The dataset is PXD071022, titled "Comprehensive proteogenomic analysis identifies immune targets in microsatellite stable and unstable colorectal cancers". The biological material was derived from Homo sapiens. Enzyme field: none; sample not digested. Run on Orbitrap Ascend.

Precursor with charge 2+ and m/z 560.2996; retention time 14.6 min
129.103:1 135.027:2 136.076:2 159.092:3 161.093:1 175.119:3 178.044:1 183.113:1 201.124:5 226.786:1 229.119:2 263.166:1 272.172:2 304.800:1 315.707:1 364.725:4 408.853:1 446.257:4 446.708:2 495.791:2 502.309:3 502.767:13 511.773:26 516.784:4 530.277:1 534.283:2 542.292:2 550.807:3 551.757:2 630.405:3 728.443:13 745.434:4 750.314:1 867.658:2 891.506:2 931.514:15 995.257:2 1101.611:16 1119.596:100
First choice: STWDKAQKR (0.90)
Elemental formula: C48H78N16O15; Explained intensity: 54%; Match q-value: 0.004; Taxon: Homo sapiens
Fragment assignments:
129.103 1 ?
135.027 2 ?
136.076 2 ?
159.092 3 Imm-W
161.093 1 a2
175.119 3 y1
178.044 1 ?
183.113 1 ?
201.124 5 ?
226.786 1 ?
229.119 2 ?
263.166 1 ?
272.172 2 ?
304.800 1 ?
315.707 1 y5++
364.725 4 ?
408.853 1 ?
446.257 4 ?
446.708 2 ?
495.791 2 ?
502.309 3 y4
502.767 13 ?
511.773 26 ?
516.784 4 y8++
530.277 1 ?
534.283 2 ?
542.292 2 ?
550.807 3 ?
551.757 2 ?
630.405 3 y5
728.443 13 ?
745.434 4 y6
750.314 1 ?
867.658 2 ?
891.506 2 ?
931.514 15 y7
995.257 2 ?
1101.611 16 ?
1119.596 100 precursor